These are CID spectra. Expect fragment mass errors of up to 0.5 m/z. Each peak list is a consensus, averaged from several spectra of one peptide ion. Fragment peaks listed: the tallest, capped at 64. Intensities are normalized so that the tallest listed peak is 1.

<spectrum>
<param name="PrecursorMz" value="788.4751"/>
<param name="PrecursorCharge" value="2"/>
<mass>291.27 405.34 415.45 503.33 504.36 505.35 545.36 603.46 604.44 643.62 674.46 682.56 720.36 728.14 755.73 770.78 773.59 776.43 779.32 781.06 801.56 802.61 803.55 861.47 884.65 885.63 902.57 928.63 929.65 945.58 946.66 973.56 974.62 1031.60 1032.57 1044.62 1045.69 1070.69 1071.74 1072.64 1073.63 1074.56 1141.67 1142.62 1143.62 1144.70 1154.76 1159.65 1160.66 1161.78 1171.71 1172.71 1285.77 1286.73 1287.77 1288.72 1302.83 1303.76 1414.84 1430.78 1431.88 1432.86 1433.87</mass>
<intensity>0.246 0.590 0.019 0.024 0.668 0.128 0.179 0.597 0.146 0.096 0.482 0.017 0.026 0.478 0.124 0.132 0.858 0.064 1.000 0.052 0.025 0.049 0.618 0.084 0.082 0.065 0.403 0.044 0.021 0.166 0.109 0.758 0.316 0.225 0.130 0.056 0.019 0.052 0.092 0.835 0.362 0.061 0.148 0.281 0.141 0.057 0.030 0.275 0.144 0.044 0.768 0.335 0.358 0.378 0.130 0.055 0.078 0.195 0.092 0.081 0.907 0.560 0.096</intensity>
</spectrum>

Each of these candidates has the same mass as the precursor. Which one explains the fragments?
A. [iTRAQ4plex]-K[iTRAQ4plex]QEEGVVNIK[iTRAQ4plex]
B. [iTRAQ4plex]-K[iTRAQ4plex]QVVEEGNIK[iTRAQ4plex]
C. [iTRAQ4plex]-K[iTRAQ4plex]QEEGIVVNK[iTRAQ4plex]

Answer: C ([iTRAQ4plex]-K[iTRAQ4plex]QEEGIVVNK[iTRAQ4plex]). Matched b and y ions by option: 11 for A, 7 for B and 16 for C.

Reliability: secure
Annotated peaks: y1 at 291.27, y2 at 405.34, y3 at 504.36, y4 at 603.46, y6 at 773.59, y7 at 902.57, y8 at 1031.60, y9 at 1159.65, b2 at 545.36, b3 at 674.46, b4 at 803.55, b6 at 973.56, b7 at 1072.64, b8 at 1171.71, b9 at 1285.77, b9(2+) at 643.62, y7-H2O at 884.65, y9-H2O at 1141.67, y9-NH3 at 1142.62, b8-NH3 at 1154.76, a6 at 945.58, a7 at 1044.62, parent-H2O(2+) at 779.32, y3 iso1 at 505.35, y4 iso1 at 604.44, b6 iso1 at 974.62, y8 iso1 at 1032.57, b7 iso1 at 1073.63, y9-NH3 iso1 at 1143.62, y9 iso1 at 1160.66, b8 iso1 at 1172.71